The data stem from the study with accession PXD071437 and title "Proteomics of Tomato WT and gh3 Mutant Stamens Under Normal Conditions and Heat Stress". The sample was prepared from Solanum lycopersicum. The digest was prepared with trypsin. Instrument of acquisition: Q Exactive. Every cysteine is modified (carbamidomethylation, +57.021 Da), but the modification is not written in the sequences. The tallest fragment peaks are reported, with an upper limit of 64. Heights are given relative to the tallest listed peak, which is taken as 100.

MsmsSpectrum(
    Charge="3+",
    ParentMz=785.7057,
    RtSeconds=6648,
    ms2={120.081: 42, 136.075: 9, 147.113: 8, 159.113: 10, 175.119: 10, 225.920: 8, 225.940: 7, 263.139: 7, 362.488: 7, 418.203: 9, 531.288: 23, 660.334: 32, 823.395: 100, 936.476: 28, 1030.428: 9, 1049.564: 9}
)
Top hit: SVDEQGVEDAFELLYEINER (confidence 0.90)
PTMs: none
Molecular formula: C102H155N25O39
Bonds covered: 8 of 19
Protein's organism: Solanum lycopersicum
Observed mass: 2354.095 Da
Residues the ladder does not order: S1-A10, F11-E12, N18-E19
Fragment assignments:
120.081: Imm-F
136.075: Imm-Y
159.113: a2
175.119: y1
418.203: y3
531.288: y4
660.334: y5
823.395: y6
936.476: y7
1030.428: b10
1049.564: y8